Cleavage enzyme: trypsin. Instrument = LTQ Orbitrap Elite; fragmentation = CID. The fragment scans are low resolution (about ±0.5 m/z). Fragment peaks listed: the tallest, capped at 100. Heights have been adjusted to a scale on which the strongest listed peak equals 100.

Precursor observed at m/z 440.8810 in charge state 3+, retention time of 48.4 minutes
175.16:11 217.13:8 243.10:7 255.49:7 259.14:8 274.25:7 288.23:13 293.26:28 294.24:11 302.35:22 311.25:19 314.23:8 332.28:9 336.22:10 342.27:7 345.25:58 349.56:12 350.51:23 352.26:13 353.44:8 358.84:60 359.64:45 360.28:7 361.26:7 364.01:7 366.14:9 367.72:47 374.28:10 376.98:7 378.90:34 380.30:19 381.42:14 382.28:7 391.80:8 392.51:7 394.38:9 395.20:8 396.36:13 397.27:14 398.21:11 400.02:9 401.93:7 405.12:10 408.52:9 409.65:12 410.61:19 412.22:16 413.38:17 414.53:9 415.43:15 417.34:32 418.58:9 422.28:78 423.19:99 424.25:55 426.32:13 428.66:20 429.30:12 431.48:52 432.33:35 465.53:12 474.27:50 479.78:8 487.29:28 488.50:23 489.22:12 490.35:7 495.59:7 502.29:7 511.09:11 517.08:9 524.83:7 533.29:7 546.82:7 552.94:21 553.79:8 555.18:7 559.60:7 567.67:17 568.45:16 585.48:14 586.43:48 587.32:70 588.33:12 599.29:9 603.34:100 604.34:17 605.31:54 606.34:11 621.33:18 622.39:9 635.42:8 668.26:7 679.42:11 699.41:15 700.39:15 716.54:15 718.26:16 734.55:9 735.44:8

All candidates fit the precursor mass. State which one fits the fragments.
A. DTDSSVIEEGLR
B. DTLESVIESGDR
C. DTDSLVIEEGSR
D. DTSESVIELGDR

Best fit: A
A count of matched b and y ions gives 15 for A, 5 for B, 8 for C and 4 for D.

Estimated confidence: secure, 99%
Fragment ions:
- y1, 175.16
- b2, 217.13
- y2, 288.23
- y3, 345.25
- y6²⁺, 358.84
- y7²⁺, 408.52
- y4, 474.27
- y10²⁺, 552.94
- y5, 603.34
- y5+i, 604.34
- b6, 605.31
- b6+i, 606.34
- y6, 716.54
- b7, 718.26